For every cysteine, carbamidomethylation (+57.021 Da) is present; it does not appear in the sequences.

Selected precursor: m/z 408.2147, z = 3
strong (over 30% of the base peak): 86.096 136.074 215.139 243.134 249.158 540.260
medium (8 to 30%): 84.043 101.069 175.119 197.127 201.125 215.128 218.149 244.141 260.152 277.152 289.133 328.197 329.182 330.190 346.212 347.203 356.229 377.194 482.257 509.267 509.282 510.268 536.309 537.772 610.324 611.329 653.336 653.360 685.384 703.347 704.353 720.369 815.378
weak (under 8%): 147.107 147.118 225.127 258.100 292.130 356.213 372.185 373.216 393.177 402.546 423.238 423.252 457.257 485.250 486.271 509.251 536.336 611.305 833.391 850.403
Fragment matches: 243.13 [b2], 136.07 [immonium Y], 215.14 [a2], 86.10 [immonium L/I], 328.20 [y3-18], 84.04 [immonium E-18], 720.37 [y6-18], 329.18 [y3-17], 509.27 [y4], 610.32 [y5], 218.15 [y2], 346.21 [y3], 201.13 [y2-17], 393.18 [int. QTY], 356.21 [b3], 850.40 [y7-17], 225.13 [b2-18], 402.55 [precursor-17^3]
Sequences that fit:
1) LELEQTYQAK (confidence 99%)
Intensity explained: 40%; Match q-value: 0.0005; Organism: Homo sapiens; Order not shown by the fragments: L1-E2, E4-Q5, A9-K10

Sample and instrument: The sample analysed here came from Homo sapiens. Recorded for this sample: material: induced pluripotent stem cells; strain: 32R1-P32. Cleaved with trypsin. Spectra were acquired on TripleTOF 5600.